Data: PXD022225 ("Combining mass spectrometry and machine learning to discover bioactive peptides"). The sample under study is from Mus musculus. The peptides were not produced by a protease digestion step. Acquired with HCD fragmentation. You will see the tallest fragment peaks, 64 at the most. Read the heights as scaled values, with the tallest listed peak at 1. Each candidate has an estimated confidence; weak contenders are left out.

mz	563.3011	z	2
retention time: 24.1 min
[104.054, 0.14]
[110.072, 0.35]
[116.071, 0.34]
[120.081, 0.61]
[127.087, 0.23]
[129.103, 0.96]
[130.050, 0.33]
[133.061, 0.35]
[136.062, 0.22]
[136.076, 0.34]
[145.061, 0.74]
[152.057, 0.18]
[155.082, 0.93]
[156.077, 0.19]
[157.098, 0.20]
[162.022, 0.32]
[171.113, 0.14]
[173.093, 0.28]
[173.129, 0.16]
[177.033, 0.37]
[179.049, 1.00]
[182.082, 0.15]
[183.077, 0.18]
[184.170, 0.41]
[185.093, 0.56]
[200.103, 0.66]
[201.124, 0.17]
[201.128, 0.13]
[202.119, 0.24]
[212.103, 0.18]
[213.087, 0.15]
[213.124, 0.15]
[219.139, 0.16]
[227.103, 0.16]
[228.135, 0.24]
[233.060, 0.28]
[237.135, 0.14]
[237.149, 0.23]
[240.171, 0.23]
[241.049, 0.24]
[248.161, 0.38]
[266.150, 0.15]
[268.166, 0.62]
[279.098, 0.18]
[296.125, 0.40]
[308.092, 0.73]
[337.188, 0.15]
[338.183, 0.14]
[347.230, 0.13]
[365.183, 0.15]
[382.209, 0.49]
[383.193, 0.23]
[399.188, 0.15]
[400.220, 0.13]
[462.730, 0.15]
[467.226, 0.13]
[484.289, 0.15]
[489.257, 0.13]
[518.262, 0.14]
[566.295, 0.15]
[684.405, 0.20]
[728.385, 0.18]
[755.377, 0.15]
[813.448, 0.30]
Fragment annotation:
- y2, 248.161
- y3, 347.230
- y4, 484.289
- y6, 684.405
- y7, 813.448
- b2, 185.093
- b3-NH3, 296.125
- a2, 157.098
- H immonium, 110.072
Candidates, best first:
1) [+42.0106]-AAQESLHVKT | 0.90
Calculated monoisotopic mass: 1124.5826 Da
Precursor error: +4.5 ppm
Explained intensity: 14%
Bond coverage: 6 of 9
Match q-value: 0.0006
Protein: L-serine dehydratase/L-threonine deaminase (Sds, Q8VBT2)
Species: Mus musculus
Measured neutral mass: 1124.588 Da